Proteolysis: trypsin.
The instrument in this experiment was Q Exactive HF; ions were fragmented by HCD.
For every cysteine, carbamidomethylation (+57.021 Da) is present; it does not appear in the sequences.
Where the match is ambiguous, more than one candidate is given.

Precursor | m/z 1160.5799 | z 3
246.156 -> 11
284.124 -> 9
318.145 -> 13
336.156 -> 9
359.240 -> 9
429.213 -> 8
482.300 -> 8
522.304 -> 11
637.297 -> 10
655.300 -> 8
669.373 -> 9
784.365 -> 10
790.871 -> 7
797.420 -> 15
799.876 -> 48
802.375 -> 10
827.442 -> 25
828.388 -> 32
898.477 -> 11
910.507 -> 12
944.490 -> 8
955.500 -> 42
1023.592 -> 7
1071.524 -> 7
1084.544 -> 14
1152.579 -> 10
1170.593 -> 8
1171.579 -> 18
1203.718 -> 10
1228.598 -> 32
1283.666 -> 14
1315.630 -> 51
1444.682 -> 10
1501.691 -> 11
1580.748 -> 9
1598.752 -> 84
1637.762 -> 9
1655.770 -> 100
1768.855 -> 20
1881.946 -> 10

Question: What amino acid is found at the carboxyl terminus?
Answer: R = arginine.

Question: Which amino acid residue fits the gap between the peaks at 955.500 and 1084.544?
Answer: The step is 129.044; glutamate (E) has residue mass 129.043 and matches it.

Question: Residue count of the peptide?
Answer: Its length is 33 residues.

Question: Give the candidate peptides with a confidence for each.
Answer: TSFVGYFPATVLWELLGPGESGSEGAGTFYIAR, 99%

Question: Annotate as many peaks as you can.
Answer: 246.156 is y2, 284.124 is internal-PGE, 318.145 is b3-18, 336.156 is b3, 359.240 is y3, 429.213 is internal-LWE, 482.300 is internal-PATVL, 522.304 is y4, 637.297 is b6-18, 669.373 is y5, 784.365 is b7-18, 790.871 is y16-18(2+), 799.876 is y16(2+), 802.375 is b7, 827.442 is y7, 828.388 is y17(2+), 898.477 is y8, 955.500 is y9, 1071.524 is b10, 1084.544 is y10, 1152.579 is b11-18, 1170.593 is b11, 1171.579 is y11, 1228.598 is y12, 1283.666 is b12, 1315.630 is y13, 1444.682 is y14, 1501.691 is y15, 1598.752 is y16, 1637.762 is y17-18, 1655.770 is y17, 1768.855 is y18

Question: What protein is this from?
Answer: Helicase MOV-10 (MOV10, Q9HCE1), residues 204 to 236.

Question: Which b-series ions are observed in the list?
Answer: b3, b7, b10, b11 and b12.

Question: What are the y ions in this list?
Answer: y2, y3, y4, y5, y7, y8, y9, y10, y11, y12, y13, y14, y15, y16, y17 and y18.

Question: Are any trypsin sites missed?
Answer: The peptide contains none.